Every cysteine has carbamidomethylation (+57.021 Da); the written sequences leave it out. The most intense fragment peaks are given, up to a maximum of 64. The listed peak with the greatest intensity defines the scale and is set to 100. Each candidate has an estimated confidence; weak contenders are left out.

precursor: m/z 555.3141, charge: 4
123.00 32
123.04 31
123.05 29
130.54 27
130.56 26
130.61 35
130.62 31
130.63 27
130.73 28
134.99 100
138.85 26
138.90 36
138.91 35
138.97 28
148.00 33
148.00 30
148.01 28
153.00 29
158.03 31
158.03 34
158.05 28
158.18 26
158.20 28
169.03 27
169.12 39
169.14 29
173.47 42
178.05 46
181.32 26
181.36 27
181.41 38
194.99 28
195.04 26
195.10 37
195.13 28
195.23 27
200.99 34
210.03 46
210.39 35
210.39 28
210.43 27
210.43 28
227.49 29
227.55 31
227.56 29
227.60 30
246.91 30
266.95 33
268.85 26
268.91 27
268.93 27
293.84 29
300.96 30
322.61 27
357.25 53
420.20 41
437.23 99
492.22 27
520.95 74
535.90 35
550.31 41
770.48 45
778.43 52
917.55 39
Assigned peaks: 357.25 = y3+, 770.48 = y7+, 917.55 = y8+, 778.43 = y14++, 437.23 = b4+, 550.31 = b5+, 420.20 = b4-NH3+
Ranked matches:
  KGNHIITSAIEHFSVLNPLK 0.90
PTMs: none
Calculated mass: 2217.2270 Da
Precursor error: +0.1 ppm
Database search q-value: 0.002
Order taken from the database: K1-H4, T7-H12, S14-N17, P18-K20

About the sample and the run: This sample is of Candidatus Kuenenia stuttgartensis origin. Protein digestion was performed with trypsin. Measured on Orbitrap Fusion (HCD).